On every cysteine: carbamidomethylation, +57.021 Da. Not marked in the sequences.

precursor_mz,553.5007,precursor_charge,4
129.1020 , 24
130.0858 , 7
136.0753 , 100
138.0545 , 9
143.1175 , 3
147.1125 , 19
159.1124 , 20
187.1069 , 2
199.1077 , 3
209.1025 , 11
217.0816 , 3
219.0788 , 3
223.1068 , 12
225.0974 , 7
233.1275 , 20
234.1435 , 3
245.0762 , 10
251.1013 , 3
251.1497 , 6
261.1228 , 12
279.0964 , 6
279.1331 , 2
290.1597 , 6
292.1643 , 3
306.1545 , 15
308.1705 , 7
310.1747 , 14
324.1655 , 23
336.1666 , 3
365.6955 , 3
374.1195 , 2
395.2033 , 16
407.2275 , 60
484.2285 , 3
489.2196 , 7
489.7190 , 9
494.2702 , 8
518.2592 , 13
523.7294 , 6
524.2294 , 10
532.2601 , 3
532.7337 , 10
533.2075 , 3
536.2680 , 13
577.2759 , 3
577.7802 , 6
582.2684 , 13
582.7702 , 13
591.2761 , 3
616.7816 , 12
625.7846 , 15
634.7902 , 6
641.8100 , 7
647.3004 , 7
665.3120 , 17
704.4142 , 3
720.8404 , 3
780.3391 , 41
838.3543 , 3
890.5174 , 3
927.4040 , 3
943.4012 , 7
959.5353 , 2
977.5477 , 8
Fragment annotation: y1 +K = 147.11, y2 +Y = 310.17, y3 +P = 407.23, y4 +E = 536.27, y5 +E = 665.31, y6 +D = 780.34, y7 +Y = 943.40, b2 +SV = 187.11, b3 +H = 324.17, b4 +A = 395.20, b5 +V = 494.27, b12++ = 591.28, b13++ +S = 634.79, b16++ +YDE = 838.35, y1-H2O = 129.10, y1-NH3 = 130.09, y2-H2O = 292.16, y4-H2O = 518.26, y5-H2O = 647.30, b3-H2O = 306.15, b12-H2O++ = 582.27, b13-H2O++ = 625.78, a2 = 159.11, HA internal = 209.10, DE-CO internal = 217.08, SY-CO internal = 223.11, HS internal = 225.10, PY-CO internal = 233.13, DE internal = 245.08, SY internal = 251.10, PY internal = 261.12, YD internal = 279.10, VHA internal = 308.17, DEE internal = 374.12, immonium Y = 136.08, b12-H2O++ iso1 = 582.77
Peptide matches:
* SVHAVHSHAD[Dehydrated]GTSYDEEPYK, 0.60
* SVHAVHSHADGT[Dehydrated]SYDEEPYK, 0.10
* SVHAVHS[Dehydrated]HADGTSYDEEPYK, 0.05
Localization is not certain.
Precursor neutral mass: 2209.974 Da

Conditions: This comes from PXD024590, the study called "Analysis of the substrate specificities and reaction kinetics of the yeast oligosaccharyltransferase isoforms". The sample material stems from Saccharomyces cerevisiae. Sample conditions: strain: BY4742 derivative; material: purified oligosaccharyltransferase complex; genotype: OST3 complex only (ost6 deletion, OST3 overexpression, OST4-1D4 tag); extract: tryptic peptides, EndoH deglycosylated. The peptides come from proteins digested with trypsin. Recorded with HCD fragmentation (instrument: Q Exactive).